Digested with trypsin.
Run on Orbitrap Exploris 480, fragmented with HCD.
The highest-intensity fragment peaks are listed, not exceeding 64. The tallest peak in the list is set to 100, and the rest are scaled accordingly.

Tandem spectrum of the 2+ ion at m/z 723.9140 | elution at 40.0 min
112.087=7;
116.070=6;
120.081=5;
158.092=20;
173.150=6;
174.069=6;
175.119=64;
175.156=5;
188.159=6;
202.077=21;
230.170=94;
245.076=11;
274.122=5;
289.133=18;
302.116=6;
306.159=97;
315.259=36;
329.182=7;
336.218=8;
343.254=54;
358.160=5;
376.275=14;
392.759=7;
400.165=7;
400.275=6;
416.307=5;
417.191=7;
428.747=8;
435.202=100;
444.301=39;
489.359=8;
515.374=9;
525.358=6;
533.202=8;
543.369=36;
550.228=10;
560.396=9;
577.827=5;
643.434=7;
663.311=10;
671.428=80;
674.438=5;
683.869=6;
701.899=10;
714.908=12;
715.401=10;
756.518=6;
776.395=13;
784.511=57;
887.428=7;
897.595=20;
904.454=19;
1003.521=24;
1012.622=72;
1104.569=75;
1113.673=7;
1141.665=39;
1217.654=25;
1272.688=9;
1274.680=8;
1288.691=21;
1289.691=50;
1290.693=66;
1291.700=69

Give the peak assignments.
y3+ (435.202) | y2+ (306.159) | intact tag (230.170) | b4+ (671.428) | y9+ (1104.569) | b7+ (1012.622) | y1+ (175.119) | b5+ (784.511) | b1+ (343.254) | b8+ (1141.665) | b2+ (444.301) | b3+ (543.369) | a1+ (315.259) | y8+ (1003.521) | y1-NH3+ (158.092) | b6+ (897.595) | y7+ (904.454) | y2-NH3+ (289.133) | y6+ (776.395) | prec-H2O++ (714.908) | internal-DE (245.076) | prec-NH3++ (715.401) | y5+ (663.311) | y4+ (550.228) | a3+ (515.374) | y4-NH3+ (533.202) | a8+ (1113.673) | R-NH3 immonium (112.087) | internal-TVQ (329.182) | y7-NH3+ (887.428) | a4+ (643.434) | y3-H2O+ (417.191) | b3-H2O+ (525.358) | a5+ (756.518) | internal-LDE (358.160) | a2+ (416.307)

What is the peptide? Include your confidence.
(+229.16)-LTVQLLDEMR
Posterior probability: 99%